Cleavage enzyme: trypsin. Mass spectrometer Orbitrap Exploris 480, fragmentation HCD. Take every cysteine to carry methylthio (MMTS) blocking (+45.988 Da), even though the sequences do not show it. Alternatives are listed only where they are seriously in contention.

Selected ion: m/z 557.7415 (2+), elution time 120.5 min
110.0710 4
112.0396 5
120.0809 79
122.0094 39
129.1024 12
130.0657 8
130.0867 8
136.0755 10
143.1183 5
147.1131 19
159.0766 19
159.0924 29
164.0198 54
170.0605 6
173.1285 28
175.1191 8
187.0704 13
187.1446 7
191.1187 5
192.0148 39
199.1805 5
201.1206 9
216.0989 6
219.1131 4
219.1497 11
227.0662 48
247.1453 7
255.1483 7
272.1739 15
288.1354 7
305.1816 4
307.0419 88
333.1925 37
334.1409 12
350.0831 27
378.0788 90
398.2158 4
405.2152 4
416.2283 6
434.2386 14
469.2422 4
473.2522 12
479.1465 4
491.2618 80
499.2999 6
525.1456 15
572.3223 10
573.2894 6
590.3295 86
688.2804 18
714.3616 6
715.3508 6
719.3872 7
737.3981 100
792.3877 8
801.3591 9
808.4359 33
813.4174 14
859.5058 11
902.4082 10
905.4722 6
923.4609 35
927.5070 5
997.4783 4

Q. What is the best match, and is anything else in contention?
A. {"[+42.0106]-CDAFVGTWK": 0.99}

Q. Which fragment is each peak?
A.
  147.1131 y(1)
  333.1925 y(2)
  434.2386 y(3)
  491.2618 y(4)
  590.3295 y(5)
  737.3981 y(6)
  808.4359 y(7)
  923.4609 y(8)
  192.0148 b(1)
  307.0419 b(2)
  378.0788 b(3)
  525.1456 b(4)
  129.1024 y(1)-18
  130.0867 y(1)-17
  416.2283 y(3)-18
  473.2522 y(4)-18
  572.3223 y(5)-18
  719.3872 y(6)-18
  164.0198 a(1)
  350.0831 a(3)
  159.0766 internal GT
  187.0704 internal DA
  191.1187 internal AF-28
  219.1131 internal AF
  219.1497 internal FV-28
  247.1453 internal FV
  288.1354 internal TW
  334.1409 internal DAF
  405.2152 internal FVGT
  120.0809 Imm-F
  159.0924 Imm-W